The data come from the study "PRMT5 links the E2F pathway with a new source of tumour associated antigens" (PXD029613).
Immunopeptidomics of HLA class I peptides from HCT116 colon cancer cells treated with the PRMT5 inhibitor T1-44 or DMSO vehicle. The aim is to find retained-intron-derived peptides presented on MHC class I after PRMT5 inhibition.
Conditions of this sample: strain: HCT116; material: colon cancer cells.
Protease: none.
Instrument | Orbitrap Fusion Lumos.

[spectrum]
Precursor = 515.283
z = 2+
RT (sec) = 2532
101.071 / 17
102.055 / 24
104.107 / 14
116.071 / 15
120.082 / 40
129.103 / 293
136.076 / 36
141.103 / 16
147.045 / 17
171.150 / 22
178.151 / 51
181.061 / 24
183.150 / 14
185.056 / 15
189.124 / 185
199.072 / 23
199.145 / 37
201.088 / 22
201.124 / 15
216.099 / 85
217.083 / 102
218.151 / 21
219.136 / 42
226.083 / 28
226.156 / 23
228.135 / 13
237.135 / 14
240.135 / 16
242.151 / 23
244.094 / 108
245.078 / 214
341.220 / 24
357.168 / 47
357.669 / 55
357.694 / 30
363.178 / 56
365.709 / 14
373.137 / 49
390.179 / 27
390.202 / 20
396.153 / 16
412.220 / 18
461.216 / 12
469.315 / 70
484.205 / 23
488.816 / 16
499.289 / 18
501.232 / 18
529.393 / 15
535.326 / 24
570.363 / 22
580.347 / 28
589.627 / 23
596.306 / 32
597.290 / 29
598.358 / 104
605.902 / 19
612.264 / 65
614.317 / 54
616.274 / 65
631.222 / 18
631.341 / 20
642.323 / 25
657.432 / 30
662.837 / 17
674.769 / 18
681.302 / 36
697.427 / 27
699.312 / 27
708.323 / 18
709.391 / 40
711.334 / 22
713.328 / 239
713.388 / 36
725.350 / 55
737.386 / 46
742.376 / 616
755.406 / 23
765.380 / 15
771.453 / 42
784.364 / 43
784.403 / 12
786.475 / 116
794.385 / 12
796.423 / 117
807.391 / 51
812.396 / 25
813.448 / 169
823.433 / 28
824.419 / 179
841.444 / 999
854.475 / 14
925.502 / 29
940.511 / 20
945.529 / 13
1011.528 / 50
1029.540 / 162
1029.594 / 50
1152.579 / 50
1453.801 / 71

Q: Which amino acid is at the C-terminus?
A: A (alanine).

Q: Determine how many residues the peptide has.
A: Its length is 9 residues.

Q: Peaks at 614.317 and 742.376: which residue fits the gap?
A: Taking the difference yields 128.059, in agreement with glutamine (Q), residue mass 128.059.

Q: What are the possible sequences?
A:
  NEEKLQVVA [99%]

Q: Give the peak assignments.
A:
m/z 189.124: y2
m/z 657.432: y6
m/z 786.475: y7
m/z 244.094: b2
m/z 373.137: b3
m/z 501.232: b4
m/z 614.317: b5
m/z 742.376: b6
m/z 841.444: b7
m/z 940.511: b8
m/z 226.083: b2-H2O
m/z 484.205: b4-NH3
m/z 596.306: b5-H2O
m/z 597.290: b5-NH3
m/z 725.350: b6-NH3
m/z 363.178: b6-NH3++
m/z 823.433: b7-H2O
m/z 824.419: b7-NH3
m/z 412.220: b7-H2O++
m/z 216.099: a2
m/z 813.448: a7
m/z 171.150: int VV-CO
m/z 199.145: int VV
m/z 228.135: int QV
m/z 242.151: int LQ
m/z 341.220: int LQV
m/z 469.315: int KLQV
m/z 499.289: int EKLQ
m/z 101.071: Q immonium
m/z 102.055: E immonium
Likely also present: DEAPPEHSF/2 at m/z 514.72, with b2 245.078, y3 390.179, y5 616.274, y6 713.328, y7 784.364